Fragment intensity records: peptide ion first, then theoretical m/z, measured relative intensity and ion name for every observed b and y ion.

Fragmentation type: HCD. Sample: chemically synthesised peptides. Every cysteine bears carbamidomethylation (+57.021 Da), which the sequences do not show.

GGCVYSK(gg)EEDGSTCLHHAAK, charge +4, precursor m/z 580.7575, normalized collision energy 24
115.050 3 b2
275.081 48 b3
374.149 13 b4
469.237 6 y8++
512.753 8 y9++
537.213 10 b5
541.264 30 y10++
563.305 6 y5
566.262 21 y14+++
595.272 32 y15+++
598.777 53 y11++
649.627 100 y16+++
663.299 31 y12++
682.650 49 y17+++
727.820 28 y13++
735.993 13 y18+++
848.889 9 y14++
866.383 8 b7
892.405 20 y15++
995.425 5 b8

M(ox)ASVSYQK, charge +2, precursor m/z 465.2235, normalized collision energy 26
147.113 33 y1
219.080 55 b2
275.171 15 y2
306.112 10 b3
438.235 14 y3
525.267 49 y4
624.335 27 y5
711.367 100 y6
782.404 39 y7

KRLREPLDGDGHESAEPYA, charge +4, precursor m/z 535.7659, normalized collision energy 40
253.118 10 y2
277.698 2 b4++
285.203 1 b2
342.219 11 b5++
350.171 6 y3
447.288 2 b7++
458.913 51 b12+++
501.927 77 b13+++
504.801 41 b8++
530.938 100 b14+++
554.617 29 b15+++
590.825 32 b10++
597.631 30 b16+++
619.336 79 b11++
629.982 9 b17+++
687.865 60 b12++
752.387 20 b13++
795.903 4 b14++
831.421 4 b15++
895.943 6 b16++
1008.595 2 b8

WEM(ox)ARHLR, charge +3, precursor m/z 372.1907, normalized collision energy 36
175.119 100 y1
213.135 10 y3++
288.203 29 y2
291.185 8 y4++
326.704 30 y5++
400.221 5 y6++
425.262 57 y3
464.743 11 y7++

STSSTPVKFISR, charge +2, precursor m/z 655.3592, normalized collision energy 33
175.119 7 y1
189.087 18 b2
262.151 5 y2
276.119 4 b3
363.151 2 b4
375.235 5 y3
423.763 25 y7++
464.199 2 b5
474.287 11 y8++
517.803 6 y9++
522.303 15 y4
561.319 25 y10++
611.843 8 y11++
650.398 16 y5
749.467 6 y6
846.520 100 y7
935.483 1 b9
947.567 10 y8
1034.599 15 y9
1121.631 18 y10

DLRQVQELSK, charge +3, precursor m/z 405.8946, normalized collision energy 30
147.113 45 y1
193.113 1 b3++
229.118 13 b2
234.145 80 y2
257.143 11 b4++
306.677 2 b5++
347.229 38 y3
385.219 40 b3
476.271 47 y4
494.283 45 y8++
513.278 100 b4
550.825 2 y9++
604.330 24 y5
612.346 46 b5
740.405 9 b6
869.448 2 b7

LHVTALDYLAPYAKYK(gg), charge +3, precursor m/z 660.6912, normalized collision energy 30
251.150 9 b2
261.156 5 y1
350.219 8 b3
375.711 5 b7++
424.219 13 y2
442.237 84 y6++
451.266 3 b4
457.243 10 b8++
477.756 9 y7++
513.785 4 b9++
522.303 9 b5
549.303 1 b10++
552.314 16 y3
623.351 33 y4
635.388 12 b6
750.414 64 b7
786.414 29 y5
865.462 3 y14++
883.467 100 y6
913.478 83 b8
954.504 20 y7
1026.562 18 b9
1067.588 2 y8
1097.599 14 b10

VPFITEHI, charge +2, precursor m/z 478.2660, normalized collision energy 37
132.102 6 y1
197.128 19 b2
269.161 100 y2
344.197 8 b3
398.203 17 y3
428.732 19 y7++
499.251 48 y4
612.335 46 y5
759.404 44 y6
856.456 6 y7

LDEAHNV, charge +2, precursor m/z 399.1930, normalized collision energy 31
118.086 9 y1
229.118 41 b2
232.129 16 y2
369.188 100 y3
440.225 34 y4
566.257 8 b5
569.268 25 y5
684.295 84 y6

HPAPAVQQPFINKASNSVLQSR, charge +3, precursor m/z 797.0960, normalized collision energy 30
175.119 5 y1
235.119 100 b2
262.151 5 y2
306.156 21 b3
351.190 11 b7++
390.210 5 y3
415.219 15 b8++
463.746 5 b9++
474.246 5 b5
503.294 19 y4
545.304 13 y10++
573.314 12 b6
602.326 22 y11++
658.868 6 y12++
689.394 19 y6
701.373 13 b7
780.928 45 y14++
803.437 14 y7
829.432 43 b8
890.469 63 y8
908.987 12 y16++
958.521 6 y17++
961.506 84 y9
1042.566 78 y19++
1073.553 6 b10
1078.085 52 y20++
1089.601 18 y10
1126.611 22 y21++
1186.637 15 b11
1203.644 51 y11
1316.728 16 y12
1560.849 22 y14

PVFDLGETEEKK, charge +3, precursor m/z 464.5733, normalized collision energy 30
147.113 26 y1
197.128 47 b2
202.629 2 y3++
275.208 28 y2
317.674 33 y5++
344.197 9 b3
404.250 18 y3
410.706 16 y7++
459.224 100 b4
467.248 31 y8++
524.761 10 y9++
533.293 25 y4
572.308 14 b5
598.296 59 y10++
629.329 18 b6
634.341 66 y5
647.830 20 y11++
758.372 12 b7
763.383 17 y6
820.405 54 y7
933.489 19 y8
1048.516 20 y9

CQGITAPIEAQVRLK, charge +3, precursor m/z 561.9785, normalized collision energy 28
147.113 8 y1
260.197 5 y2
289.096 36 b2
322.216 1 y5++
346.118 20 b3
357.735 9 y6++
416.298 4 y3
422.256 6 y7++
459.202 7 b4
515.366 9 y4
527.324 76 y9++
560.250 3 b5
562.843 20 y10++
613.367 57 y11++
631.287 27 b6
643.425 14 y5
669.909 11 y12++
698.420 100 y13++
714.462 25 y6
728.340 3 b7
762.449 4 y14++
841.424 3 b8
843.505 33 y7
956.589 8 y8
1053.641 30 y9
1124.679 3 y10
1225.726 1 y11

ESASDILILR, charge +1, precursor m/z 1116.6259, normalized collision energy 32
175.119 33 y1
288.203 10 y2
401.287 9 y3
490.178 16 b5
514.371 8 y4
603.262 22 b6
627.455 100 y5
716.346 17 b7
742.482 6 y6
829.430 6 b8
987.583 17 y9